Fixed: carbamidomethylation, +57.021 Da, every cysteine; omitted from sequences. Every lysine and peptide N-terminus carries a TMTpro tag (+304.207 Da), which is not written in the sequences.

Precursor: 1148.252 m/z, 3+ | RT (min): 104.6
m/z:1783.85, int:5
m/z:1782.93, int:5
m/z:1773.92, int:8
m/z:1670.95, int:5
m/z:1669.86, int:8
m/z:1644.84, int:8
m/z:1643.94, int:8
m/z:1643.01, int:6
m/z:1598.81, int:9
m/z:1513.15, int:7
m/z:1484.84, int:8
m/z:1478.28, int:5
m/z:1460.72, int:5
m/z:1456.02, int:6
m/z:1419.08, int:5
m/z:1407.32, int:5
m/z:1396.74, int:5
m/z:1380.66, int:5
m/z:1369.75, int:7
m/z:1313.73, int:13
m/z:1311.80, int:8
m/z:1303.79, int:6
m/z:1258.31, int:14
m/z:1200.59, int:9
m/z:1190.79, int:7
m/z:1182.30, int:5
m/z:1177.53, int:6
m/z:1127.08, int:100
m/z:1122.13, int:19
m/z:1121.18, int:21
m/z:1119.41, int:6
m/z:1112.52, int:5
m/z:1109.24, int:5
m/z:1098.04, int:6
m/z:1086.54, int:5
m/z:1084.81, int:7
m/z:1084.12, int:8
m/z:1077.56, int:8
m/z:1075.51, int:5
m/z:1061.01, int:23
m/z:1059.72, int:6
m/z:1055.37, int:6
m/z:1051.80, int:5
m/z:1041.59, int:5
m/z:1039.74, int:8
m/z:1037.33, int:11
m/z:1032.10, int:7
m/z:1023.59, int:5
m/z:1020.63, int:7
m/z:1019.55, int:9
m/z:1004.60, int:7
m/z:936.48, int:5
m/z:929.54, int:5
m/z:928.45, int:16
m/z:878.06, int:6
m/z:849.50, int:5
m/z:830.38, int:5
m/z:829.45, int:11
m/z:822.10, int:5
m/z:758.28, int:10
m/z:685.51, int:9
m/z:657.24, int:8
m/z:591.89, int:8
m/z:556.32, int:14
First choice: LDTNTSTYLM[+15.9949]SLLANDTLNIVASDHRPF
Reliability: high, 99%
Elemental formula: C144[13C]7H241N37[15N]2O50S | Monoisotopic mass: 3441.7411 Da | Bond coverage: 16 of 27 | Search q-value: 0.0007 | Source protein: Dihydropyrimidinase-related protein 5 (DPYSL5, Q9BPU6) | Organism: Homo sapiens | Observed mass: 3441.734 Da | Cleavage: one end was not made by the enzyme
Explained peaks:
m/z:1783.85, int:5, id:y16 iso1
m/z:1782.93, int:5, id:y16
m/z:1773.92, int:8, id:b13
m/z:1670.95, int:5, id:y15 iso1
m/z:1669.86, int:8, id:y15
m/z:1644.84, int:8, id:none
m/z:1643.94, int:8, id:none
m/z:1643.01, int:6, id:none
m/z:1598.81, int:9, id:y14
m/z:1513.15, int:7, id:none
m/z:1484.84, int:8, id:y13
m/z:1478.28, int:5, id:none
m/z:1460.72, int:5, id:b10
m/z:1456.02, int:6, id:none
m/z:1419.08, int:5, id:none
m/z:1407.32, int:5, id:none
m/z:1396.74, int:5, id:none
m/z:1380.66, int:5, id:none
m/z:1369.75, int:7, id:y12
m/z:1313.73, int:13, id:b9
m/z:1311.80, int:8, id:none
m/z:1303.79, int:6, id:none
m/z:1258.31, int:14, id:b20(2+)
m/z:1200.59, int:9, id:b8
m/z:1190.79, int:7, id:none
m/z:1182.30, int:5, id:none
m/z:1177.53, int:6, id:none
m/z:1127.08, int:100, id:none
m/z:1122.13, int:19, id:none
m/z:1121.18, int:21, id:none
m/z:1119.41, int:6, id:none
m/z:1112.52, int:5, id:none
m/z:1109.24, int:5, id:none
m/z:1098.04, int:6, id:none
m/z:1086.54, int:5, id:none
m/z:1084.81, int:7, id:none
m/z:1084.12, int:8, id:none
m/z:1077.56, int:8, id:none
m/z:1075.51, int:5, id:none
m/z:1061.01, int:23, id:b26(3+)
m/z:1059.72, int:6, id:none
m/z:1055.37, int:6, id:none
m/z:1051.80, int:5, id:none
m/z:1041.59, int:5, id:y9
m/z:1039.74, int:8, id:none
m/z:1037.33, int:11, id:none
m/z:1032.10, int:7, id:none
m/z:1023.59, int:5, id:y9-H2O
m/z:1020.63, int:7, id:none
m/z:1019.55, int:9, id:b7-H2O
m/z:1004.60, int:7, id:none
m/z:936.48, int:5, id:b6
m/z:929.54, int:5, id:y8 iso1
m/z:928.45, int:16, id:y8
m/z:878.06, int:6, id:none
m/z:849.50, int:5, id:b5
m/z:830.38, int:5, id:y7 iso1
m/z:829.45, int:11, id:y7
m/z:822.10, int:5, id:none
m/z:758.28, int:10, id:y6
m/z:685.51, int:9, id:y12(2+)
m/z:657.24, int:8, id:none
m/z:591.89, int:8, id:none
m/z:556.32, int:14, id:y4

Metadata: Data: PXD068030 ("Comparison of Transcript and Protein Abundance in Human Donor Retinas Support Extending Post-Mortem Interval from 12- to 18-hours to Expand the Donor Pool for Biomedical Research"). Derived from Homo sapiens. Sample conditions: material: retina (macular punch inferior to fovea); mixed in multiplex: post-mortem interval 12 h and 18 h, 7 donors; fraction: high pH fraction 32% acetonitrile. Enzyme: trypsin. Spectra from Orbitrap Eclipse, fragmentation method CID. Fragments were measured at unit resolution, so match them within 0.5 m/z.